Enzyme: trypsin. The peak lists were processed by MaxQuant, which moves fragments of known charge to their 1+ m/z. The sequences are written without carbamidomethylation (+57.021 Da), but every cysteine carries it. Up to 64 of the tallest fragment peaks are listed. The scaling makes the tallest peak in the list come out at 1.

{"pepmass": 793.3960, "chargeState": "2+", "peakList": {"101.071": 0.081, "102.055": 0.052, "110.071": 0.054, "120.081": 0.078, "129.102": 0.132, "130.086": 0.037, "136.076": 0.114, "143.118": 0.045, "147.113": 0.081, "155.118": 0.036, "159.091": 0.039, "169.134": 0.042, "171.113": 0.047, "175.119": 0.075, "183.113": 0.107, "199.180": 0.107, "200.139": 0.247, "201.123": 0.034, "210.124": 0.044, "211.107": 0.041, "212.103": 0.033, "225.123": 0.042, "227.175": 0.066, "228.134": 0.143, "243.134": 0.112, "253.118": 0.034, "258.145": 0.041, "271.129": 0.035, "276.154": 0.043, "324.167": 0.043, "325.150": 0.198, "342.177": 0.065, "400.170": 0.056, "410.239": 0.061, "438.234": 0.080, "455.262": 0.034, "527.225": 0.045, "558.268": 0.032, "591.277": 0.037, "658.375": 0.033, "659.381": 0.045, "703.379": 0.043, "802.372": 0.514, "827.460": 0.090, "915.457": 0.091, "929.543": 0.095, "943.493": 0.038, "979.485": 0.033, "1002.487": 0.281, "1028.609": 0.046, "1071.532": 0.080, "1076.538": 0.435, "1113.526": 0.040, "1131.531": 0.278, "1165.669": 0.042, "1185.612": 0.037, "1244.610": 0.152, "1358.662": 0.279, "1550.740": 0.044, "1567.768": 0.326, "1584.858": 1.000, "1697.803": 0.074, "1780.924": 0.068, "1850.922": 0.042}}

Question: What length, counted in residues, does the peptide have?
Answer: Peptide length = 13 residues.

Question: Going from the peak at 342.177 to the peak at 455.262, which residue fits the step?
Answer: The distance between the peaks is 113.085, which fits the residue mass of leucine or isoleucine (L/I), 113.084.

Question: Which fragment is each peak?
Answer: 147.113: y1 +K | 276.154: y2 +E | 591.277: y4 +WE | 802.372: y6 +PN | 915.457: y7 +L | 1002.487: y8 +S | 1131.531: y9 +E | 1244.610: y10 +L | 1358.662: y11 +N | 228.134: b2 +QV | 342.177: b3 +N | 455.262: b4 +L | 129.102: y1-H2O | 130.086: y1-NH3 | 258.145: y2-H2O | 1113.526: y9-H2O | 210.124: b2-H2O | 211.107: b2-NH3 | 324.167: b3-H2O | 325.150: b3-NH3 | 438.234: b4-NH3 | 101.071: a1 | 200.139: a2 | 183.113: SL-H2O internal | 201.123: SL internal | 212.103: PN internal | 225.123: LE-H2O internal | 243.134: LE internal | 527.225: PNWE internal | 102.055: E immonium | 159.091: W immonium

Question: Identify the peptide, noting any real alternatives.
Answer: QVNLESLPNWEEK - very high, 99%

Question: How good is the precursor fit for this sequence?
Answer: The error is -0.6 ppm relative to the theoretical m/z of 793.3965.

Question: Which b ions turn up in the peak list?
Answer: b2, b3 and b4.

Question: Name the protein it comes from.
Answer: Uncharacterized protein LOC107821097 isoform X2 (LOC107821097, A0AC58TM37, Nicotiana tabacum), residues 190 to 202.